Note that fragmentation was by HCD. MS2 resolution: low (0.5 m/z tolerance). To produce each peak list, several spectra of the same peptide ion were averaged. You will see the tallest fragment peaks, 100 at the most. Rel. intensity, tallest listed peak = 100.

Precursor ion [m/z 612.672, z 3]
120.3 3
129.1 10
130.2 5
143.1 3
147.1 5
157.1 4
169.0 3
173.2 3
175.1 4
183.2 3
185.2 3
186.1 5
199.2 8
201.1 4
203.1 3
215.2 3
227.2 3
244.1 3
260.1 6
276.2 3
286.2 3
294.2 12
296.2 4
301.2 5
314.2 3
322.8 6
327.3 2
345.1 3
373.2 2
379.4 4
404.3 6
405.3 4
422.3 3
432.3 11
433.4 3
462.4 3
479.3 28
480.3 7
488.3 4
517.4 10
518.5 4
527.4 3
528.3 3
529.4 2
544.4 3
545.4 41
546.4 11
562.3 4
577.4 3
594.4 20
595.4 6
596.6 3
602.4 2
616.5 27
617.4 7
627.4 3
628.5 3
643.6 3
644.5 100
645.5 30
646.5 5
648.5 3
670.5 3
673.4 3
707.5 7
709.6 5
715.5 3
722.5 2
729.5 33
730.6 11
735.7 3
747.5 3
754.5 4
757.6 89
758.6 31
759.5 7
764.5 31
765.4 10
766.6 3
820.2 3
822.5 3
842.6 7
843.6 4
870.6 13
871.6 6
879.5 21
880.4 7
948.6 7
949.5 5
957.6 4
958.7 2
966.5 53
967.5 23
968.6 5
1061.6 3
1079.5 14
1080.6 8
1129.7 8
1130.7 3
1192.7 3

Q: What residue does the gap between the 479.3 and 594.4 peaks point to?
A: Subtraction gives 115.1, which matches the residue mass of aspartate (D) (115.0).

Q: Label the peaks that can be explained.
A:
mz,ion
129.1,y1-H2O or a1
294.2,y2
422.3,y3
432.3,b4
433.4,b4 13C
479.3,y4
480.3,y4 13C
517.4,a5
527.4,b5-H2O
545.4,b5
546.4,b5 13C
594.4,y5
595.4,y5 13C
616.5,a6
627.4,b6-NH3
644.5,b6
645.5,b6 13C
707.5,y6
729.5,a7
757.6,b7
758.6,b7 13C
764.5,y7
765.4,y7 13C
870.6,b8
871.6,b8 13C
879.5,y8
880.4,y8 13C
957.6,b9
958.7,b9 13C
966.5,y9
967.5,y9 13C
1079.5,y10
1080.6,y10 13C
1129.7,b11
1130.7,b11 13C
1192.7,y11

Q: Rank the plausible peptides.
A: RAGFIVLISDGLDGQFK
Match confidence: 99%